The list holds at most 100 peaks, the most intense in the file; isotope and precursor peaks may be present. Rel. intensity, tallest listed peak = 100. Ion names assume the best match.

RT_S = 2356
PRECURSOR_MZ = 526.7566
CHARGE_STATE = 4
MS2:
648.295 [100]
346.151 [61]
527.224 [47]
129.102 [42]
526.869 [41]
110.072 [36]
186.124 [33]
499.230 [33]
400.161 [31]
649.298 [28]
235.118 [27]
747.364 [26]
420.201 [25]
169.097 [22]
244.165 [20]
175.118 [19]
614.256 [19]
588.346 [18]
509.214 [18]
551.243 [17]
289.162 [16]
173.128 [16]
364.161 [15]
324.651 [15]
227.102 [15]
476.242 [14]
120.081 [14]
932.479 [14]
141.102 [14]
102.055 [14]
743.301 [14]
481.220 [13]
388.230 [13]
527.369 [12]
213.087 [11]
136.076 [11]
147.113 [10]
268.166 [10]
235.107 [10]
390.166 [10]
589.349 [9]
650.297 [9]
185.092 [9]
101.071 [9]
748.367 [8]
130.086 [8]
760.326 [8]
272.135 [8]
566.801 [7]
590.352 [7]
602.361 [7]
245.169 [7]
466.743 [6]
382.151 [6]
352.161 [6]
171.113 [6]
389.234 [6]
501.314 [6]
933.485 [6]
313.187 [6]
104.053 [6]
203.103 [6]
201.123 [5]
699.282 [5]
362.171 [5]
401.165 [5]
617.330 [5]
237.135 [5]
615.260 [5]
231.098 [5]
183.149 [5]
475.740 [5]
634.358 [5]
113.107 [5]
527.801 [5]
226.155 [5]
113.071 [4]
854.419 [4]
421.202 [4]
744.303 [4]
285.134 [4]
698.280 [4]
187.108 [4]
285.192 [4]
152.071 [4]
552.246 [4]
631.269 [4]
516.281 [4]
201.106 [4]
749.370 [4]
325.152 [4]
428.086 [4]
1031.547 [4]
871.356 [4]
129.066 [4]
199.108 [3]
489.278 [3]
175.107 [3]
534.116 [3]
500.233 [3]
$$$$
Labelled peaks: 175.118: y1+ +R, 289.162: y2+ +N, 420.201: y3+ +M, 551.243: y4+ +M, 648.295: y5+ +P, 324.651: y5++, 747.364: y6+ +V, 932.479: y7+ +K[+57.0215], 466.743: y7++, 1031.547: y8+ +V, 516.281: y8++, 566.801: y9++ +T, 617.330: y10++ +T, 400.161: b3+ +DFH, 499.230: b4+ +V, 614.256: b5+ +D, 743.301: b6+ +E, 871.356: b7+ +Q, 272.135: y2-NH3+, 631.269: y5-NH3+, 382.151: b3-H2O+, 481.220: b4-H2O+, 235.107: a2+, 173.128: internal TV-CO, 175.107: internal TT-CO, 185.092: internal TT-H2O, 201.123: internal TV, 203.103: internal TT, 237.135: internal HV, 285.134: internal FH, 285.192: internal VK[+57.0215], 352.161: internal HVD, 101.071: imm. Q, 102.055: imm. E, 104.053: imm. M, 110.072: imm. H, 120.081: imm. F, 325.152: y5++ isotope, 401.165: b3+ isotope, 421.202: y3+ isotope, 500.233: b4+ isotope, 552.246: y4+ isotope, 615.260: b5+ isotope, 649.298: y5+ isotope, 650.297: y5+ 2nd isotope, 744.303: b6+ isotope, 748.367: y6+ isotope, 749.370: y6+ 2nd isotope, 933.485: y7+ isotope
Potential peptides: {"DFHVDEQTTVK[+57.0215]VPMMNR": "probable"}
Modified residues: carbamidomethylation on K11 | Formula: C89H142N26O29S2 | Calculated monoisotopic mass: 2102.9877 Da | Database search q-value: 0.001 | Observed mass: 2102.997 Da

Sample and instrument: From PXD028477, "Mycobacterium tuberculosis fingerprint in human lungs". Species in the dataset: Homo sapiens and Mycobacterium tuberculosis H37Rv. Conditions of this sample: material: exhaled breath condensate; extract: total protein, trypsin digest. The digesting enzyme was trypsin. Instrument | Q Exactive HF-X.